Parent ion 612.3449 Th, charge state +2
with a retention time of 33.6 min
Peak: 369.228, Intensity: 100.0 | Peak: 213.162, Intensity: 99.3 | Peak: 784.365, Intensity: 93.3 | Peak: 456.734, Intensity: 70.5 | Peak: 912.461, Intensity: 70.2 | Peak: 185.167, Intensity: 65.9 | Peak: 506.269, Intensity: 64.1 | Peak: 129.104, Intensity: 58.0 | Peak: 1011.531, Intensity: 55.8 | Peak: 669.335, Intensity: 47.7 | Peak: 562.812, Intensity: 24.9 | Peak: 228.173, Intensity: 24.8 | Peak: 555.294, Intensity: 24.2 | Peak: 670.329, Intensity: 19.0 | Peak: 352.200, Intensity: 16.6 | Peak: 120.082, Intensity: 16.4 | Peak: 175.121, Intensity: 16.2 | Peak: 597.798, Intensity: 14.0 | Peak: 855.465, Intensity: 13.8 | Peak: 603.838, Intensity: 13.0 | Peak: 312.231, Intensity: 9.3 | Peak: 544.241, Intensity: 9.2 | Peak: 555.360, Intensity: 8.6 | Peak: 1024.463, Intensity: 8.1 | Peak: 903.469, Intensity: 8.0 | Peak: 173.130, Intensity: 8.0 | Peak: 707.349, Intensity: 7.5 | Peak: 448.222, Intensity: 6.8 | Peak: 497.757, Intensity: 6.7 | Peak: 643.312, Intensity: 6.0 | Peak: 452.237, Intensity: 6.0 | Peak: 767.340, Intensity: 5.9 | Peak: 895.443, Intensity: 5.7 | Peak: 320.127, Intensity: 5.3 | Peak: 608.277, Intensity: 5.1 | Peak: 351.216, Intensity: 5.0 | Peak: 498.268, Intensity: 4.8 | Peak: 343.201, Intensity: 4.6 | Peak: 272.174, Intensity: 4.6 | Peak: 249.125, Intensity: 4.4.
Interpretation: VLVKDNGEPPR
Assignment confidence: 99%
Modified residues: none | Theoretical neutral mass: 1222.6670 Da | Cleavages seen: 10 of 10 | Measured neutral mass: 1222.675 Da | Order not shown by the fragments: none
Ions assigned: 175.12 (y1), 185.17 (a2), 213.16 (b2), 228.17 (int. VK), 272.17 (y2), 312.23 (b3), 343.20 (int. VKD), 351.22 (y3-H2O), 352.20 (y3-NH3), 369.23 (y3), 448.22 (y8-NH3++), 456.73 (y8++), 497.76 (y9-NH3++), 498.27 (y4), 506.27 (y9++), 555.29 (y5), 555.36 (b5), 562.81 (y10++), 603.84 (parent-NH3++), 669.34 (y6), 767.34 (y7-NH3), 784.37 (y7), 855.47 (b8), 895.44 (y8-NH3), 912.46 (y8), 1011.53 (y9)

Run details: The sample was obtained from Homo sapiens. MS2 fragmentation method: HCD.